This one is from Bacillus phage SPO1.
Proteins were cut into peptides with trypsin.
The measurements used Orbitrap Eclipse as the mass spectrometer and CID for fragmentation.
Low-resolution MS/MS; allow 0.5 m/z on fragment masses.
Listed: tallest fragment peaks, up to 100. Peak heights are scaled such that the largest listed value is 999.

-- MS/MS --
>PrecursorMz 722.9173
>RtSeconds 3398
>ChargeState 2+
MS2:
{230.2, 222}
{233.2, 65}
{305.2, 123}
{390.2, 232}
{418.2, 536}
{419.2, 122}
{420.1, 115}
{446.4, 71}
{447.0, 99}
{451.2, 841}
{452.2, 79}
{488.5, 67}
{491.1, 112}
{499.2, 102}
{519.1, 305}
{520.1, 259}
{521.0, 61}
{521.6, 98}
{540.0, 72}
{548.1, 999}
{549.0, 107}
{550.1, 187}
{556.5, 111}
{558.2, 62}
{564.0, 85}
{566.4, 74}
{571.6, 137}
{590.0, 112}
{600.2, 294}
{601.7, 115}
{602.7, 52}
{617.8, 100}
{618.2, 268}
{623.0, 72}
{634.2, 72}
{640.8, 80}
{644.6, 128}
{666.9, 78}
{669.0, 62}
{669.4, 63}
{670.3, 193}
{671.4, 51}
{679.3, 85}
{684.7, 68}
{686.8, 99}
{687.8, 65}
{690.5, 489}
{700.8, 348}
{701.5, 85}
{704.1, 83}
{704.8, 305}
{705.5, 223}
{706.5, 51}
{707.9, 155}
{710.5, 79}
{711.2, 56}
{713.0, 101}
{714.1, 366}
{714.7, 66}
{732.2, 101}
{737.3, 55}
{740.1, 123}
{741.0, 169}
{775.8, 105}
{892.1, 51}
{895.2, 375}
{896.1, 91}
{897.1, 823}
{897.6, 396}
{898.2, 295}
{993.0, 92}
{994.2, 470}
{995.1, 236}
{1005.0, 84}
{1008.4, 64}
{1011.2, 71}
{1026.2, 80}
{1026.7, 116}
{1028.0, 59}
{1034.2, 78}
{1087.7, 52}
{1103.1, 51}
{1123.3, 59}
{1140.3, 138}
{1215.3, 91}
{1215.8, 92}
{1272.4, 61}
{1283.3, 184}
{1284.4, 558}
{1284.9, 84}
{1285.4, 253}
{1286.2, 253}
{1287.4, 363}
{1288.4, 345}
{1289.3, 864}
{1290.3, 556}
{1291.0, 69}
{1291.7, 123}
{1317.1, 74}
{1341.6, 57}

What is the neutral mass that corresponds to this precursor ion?
Taking the proton mass 1.00728 off the m/z and then multiplying by 2 gives 1443.820 Da.

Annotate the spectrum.
451.2 [y1 +K[TMTpro]], 550.1 [y2 +V], 897.1 [y5 +PSY], 548.1 [b2 +[TMTpro]-NE], 732.2 [b4 +PS], 895.2 [b5 +Y], 994.2 [b6 +V], 1008.4 [y6-18], 714.1 [prec-18^2], 452.2 [y1 iso1], 549.0 [b2 iso1], 896.1 [b5 iso1], 995.1 [b6 iso1]

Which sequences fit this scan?
- [TMTpro]-NEPSYVK[TMTpro] | probable

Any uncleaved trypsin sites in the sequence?
It has none.

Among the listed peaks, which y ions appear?
y1, y2 and y5.

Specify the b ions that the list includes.
b2, b4, b5 and b6.